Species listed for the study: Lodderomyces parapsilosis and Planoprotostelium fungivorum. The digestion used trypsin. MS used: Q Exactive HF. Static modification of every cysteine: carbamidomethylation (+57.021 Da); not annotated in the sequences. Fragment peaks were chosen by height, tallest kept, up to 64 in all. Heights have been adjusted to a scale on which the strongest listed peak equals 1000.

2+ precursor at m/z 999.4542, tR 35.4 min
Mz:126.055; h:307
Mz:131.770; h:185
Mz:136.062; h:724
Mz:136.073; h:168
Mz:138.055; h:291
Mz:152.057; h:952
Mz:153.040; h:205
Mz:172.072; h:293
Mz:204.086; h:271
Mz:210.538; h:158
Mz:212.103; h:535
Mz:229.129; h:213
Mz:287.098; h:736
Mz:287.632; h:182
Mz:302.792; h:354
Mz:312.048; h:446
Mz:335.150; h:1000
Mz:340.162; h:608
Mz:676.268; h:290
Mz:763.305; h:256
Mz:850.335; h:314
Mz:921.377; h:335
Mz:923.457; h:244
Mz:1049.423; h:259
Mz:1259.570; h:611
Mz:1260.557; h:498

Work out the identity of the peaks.
- y2+, 335.150
- y5+, 676.268
- y6+, 763.305
- y7+, 850.335
- y8+, 921.377
- y9+, 1049.423
- y11+, 1259.570
- b2+, 172.072
- b3+, 287.098
- int. PNQ, 340.162

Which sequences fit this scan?
GNDLPNQPIQASSPEDCR
How sure: 99%

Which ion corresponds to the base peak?
The signal at m/z 335.150 is annotated y2+: the last 2 residues (CR), charge 1+.

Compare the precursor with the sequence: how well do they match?
The calculated value is m/z 999.4527, and the resulting error is +1.5 ppm.